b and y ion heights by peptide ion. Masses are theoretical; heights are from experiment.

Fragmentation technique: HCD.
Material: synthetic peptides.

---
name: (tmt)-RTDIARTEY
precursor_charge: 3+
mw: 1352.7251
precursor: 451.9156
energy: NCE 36
mz: [182.081,193.639,244.163,301.677,358.219,386.271,393.737,412.171,522.312,568.273,602.346,639.310,715.430,752.394,786.467,867.421,968.468]
abundance: [20,7,3,100,6,2,9,1,1,6,5,25,1,26,3,4,4]
annotation: ["y1","b1(2+)","b2(2+)","b3(2+)","b4(2+)","b1","b5(2+)","y3","b7(2+)","y4","b3","y5","b4","y6","b5","y7","y8"]

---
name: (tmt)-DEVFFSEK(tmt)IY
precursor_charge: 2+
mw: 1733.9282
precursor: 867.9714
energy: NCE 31
mz: [345.197,474.240,573.308,652.423,720.377,720.892,777.434,781.466,954.477,1015.566,1083.520,1162.635,1261.703,1390.746]
abundance: [27,52,46,28,47,100,94,13,14,37,24,46,22,20]
annotation: ["b1","b2","b3","y3","b4","b8(2+)","b9(2+)","y4","b6","y6","b7","y7","y8","y9"]

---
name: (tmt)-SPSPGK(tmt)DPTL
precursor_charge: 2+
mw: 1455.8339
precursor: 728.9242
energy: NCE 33
mz: [317.202,330.202,478.784,501.287,506.813,564.327,570.827,663.377,956.561,1127.646,1140.646]
abundance: [20,3,3,4,3,100,5,6,4,1,8]
annotation: ["b1","y3","y7(2+)","b3","b6(2+)","b7(2+)","y9(2+)","b9(2+)","y7","b7","y9"]

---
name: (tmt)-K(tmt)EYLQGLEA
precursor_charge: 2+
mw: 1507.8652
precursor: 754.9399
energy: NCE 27
mz: [219.098,332.182,496.813,517.262,560.842,587.428,589.353,630.346,645.895,710.416,716.471,879.534,992.618,1120.677,1177.698,1290.782]
abundance: [2,1,6,3,29,2,24,1,70,100,2,2,4,3,1,2]
annotation: ["y2","y3","b4(2+)","y5","b5(2+)","b1","b6(2+)","y6","b7(2+)","b8(2+)","b2","b3","b4","b5","b6","b7"]

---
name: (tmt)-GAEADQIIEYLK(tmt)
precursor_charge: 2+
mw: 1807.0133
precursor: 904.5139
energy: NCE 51
mz: [287.192,358.229,376.276,487.271,489.360,558.308,652.423,673.335,781.466,801.394,914.478,1027.562]
abundance: [37,30,20,50,6,19,3,100,1,40,6,1]
annotation: ["b1","b2","y1","b3","y2","b4","y3","b5","y4","b6","b7","b8"]

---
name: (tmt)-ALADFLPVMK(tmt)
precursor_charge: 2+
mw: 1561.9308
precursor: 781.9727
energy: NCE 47
mz: [301.207,376.276,414.291,485.328,507.316,600.355,606.385,703.437,747.424,816.521,860.508]
abundance: [56,27,26,12,18,100,5,20,19,2,6]
annotation: ["b1","y1","b2","b3","y2","b4","y3","y4","b5","y5","b6"]

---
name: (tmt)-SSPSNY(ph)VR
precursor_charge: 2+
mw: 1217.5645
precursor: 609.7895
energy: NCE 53
mz: [175.119,274.187,317.202,404.234,517.217,588.319,631.260,702.362,718.292,815.345]
abundance: [100,13,43,63,6,23,3,27,6,8]
annotation: ["y1","y2","b1","b2","y3","b4","y4","b5","y5","y6"]

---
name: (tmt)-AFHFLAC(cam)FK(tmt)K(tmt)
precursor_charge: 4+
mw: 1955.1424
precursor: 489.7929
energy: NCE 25
mz: [293.171,347.549,366.705,367.270,376.276,408.923,423.247,440.805,448.276,457.946,458.766,520.820,527.632,538.781,556.339,585.335,612.881,686.415,732.403]
abundance: [36,2,49,4,2,2,21,10,11,5,10,33,1,2,100,36,66,22,4]
annotation: ["b3(2+)","y4(3+)","b4(2+)","y2(2+)","y1","y6(3+)","b5(2+)","y3(2+)","b2","y7(3+)","b6(2+)","y4(2+)","b9(3+)","b7(2+)","y5(2+)","b3","y6(2+)","y7(2+)","b4"]

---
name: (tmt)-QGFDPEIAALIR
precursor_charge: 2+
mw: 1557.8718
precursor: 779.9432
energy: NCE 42
mz: [175.119,288.203,358.229,401.287,415.250,472.324,543.361,562.319,656.445,677.346,774.398,785.488,882.541,903.441,997.568,1016.525,1087.562,1158.599,1201.658]
abundance: [35,4,20,3,11,3,4,8,16,58,1,2,100,32,2,5,5,4,3]
annotation: ["y1","y2","b1","y3","b2","y4","y5","b3","y6","b4","b5","y7","y8","b6","y9","b7","b8","b9","y11"]

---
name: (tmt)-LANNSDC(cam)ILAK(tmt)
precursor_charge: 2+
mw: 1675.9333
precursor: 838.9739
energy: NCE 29
mz: [343.254,376.276,414.291,447.313,528.334,560.397,642.377,673.481,729.409,833.512,844.436,948.539,1004.467,1035.571,1117.551,1149.614,1230.635,1263.656,1301.672,1334.694]
abundance: [97,100,52,78,26,57,25,14,13,86,87,10,23,16,25,10,25,17,18,23]
annotation: ["b1","y1","b2","y2","b3","y3","b4","y4","b5","y5","b6","y6","b7","y7","b8","y8","b9","y9","b10","y10"]

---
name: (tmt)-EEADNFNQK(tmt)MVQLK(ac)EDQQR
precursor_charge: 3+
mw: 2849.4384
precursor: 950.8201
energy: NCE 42
mz: [175.119,303.178,359.213,431.236,488.255,546.263,559.292,674.319,675.306,767.899,788.362,833.419,845.411,882.953,935.431,958.495,1049.474,1086.554,1177.532,1185.622,1316.663]
abundance: [61,9,49,100,43,21,17,63,24,21,35,11,11,5,8,14,12,6,9,9,11]
annotation: ["y1","y2","b1","y3","b2","y4","b3","b4","y5","b9(2+)","b5","b10(2+)","y6","b11(2+)","b6","y7","b7","y8","b8","y9","y10"]